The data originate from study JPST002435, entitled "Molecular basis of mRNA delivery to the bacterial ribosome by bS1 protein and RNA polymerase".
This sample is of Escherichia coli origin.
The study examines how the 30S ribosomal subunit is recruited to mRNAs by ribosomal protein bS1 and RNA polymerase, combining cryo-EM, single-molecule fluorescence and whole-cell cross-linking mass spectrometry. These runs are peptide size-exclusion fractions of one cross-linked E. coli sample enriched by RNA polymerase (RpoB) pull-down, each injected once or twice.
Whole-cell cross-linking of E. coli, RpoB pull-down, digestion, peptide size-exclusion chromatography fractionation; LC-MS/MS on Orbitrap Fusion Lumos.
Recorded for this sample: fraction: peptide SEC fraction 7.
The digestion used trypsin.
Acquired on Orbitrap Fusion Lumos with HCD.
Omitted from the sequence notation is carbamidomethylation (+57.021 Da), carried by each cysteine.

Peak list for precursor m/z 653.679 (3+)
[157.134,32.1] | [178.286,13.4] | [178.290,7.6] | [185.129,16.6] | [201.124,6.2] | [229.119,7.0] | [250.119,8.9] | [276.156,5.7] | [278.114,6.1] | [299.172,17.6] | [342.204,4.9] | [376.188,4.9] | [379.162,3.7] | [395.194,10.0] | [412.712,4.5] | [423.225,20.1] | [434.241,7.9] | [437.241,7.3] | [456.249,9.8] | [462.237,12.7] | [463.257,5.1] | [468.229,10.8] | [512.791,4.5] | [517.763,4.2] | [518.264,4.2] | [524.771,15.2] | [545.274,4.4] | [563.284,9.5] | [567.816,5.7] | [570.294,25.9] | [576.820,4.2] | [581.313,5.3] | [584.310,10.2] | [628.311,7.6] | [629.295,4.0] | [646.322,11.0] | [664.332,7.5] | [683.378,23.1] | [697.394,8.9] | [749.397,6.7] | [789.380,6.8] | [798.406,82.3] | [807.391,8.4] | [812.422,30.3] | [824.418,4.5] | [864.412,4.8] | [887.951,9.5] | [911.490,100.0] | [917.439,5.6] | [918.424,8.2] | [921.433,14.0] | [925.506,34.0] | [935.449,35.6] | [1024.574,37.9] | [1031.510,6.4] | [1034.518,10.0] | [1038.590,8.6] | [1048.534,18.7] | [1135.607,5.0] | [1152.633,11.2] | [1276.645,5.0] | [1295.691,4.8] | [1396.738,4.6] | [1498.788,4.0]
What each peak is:
157.13,a2
185.13,b2
201.12,internal LD-CO
229.12,internal LD
250.12,internal NY-CO
276.16,y2
278.11,internal NY
299.17,b3
342.20,internal ILD
376.19,internal DLF
379.16,internal NYT
423.23,y3
434.24,a4
456.25,y7²⁺
462.24,b4
512.79,y8²⁺
545.27,b5-H2O
563.28,b5
567.82,y9-H2O²⁺
570.29,y4
576.82,y9²⁺
646.32,b6-H2O
664.33,b6
683.38,y5
749.40,y12²⁺
789.38,b7-H2O
798.41,y6
807.39,b7
887.95,y14²⁺
911.49,y7
917.44,b8-H2O
918.42,b8-NH3
935.45,b8
1024.57,y8
1031.51,b9-NH3
1048.53,b9
1135.61,y9-NH3
1152.63,y9
1276.65,b11
1295.69,y10
1396.74,y11
Leading candidate: ALNYTTE[Methyl]QILDLFFEK, probability 90%
PTMs: methylation on E7; Molecular formula: C92H139N19O28; Monoisotopic mass: 1958.0037 Da; Explained intensity: 73%; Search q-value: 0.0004; Protein match: DNA-directed RNA polymerase subunit beta (rpoB, P0A8V4); Position in protein: 212-227; Species: Escherichia coli; Neutral mass: 1958.015 Da; Order not fixed by the main ion series: A1-L2, E15-K16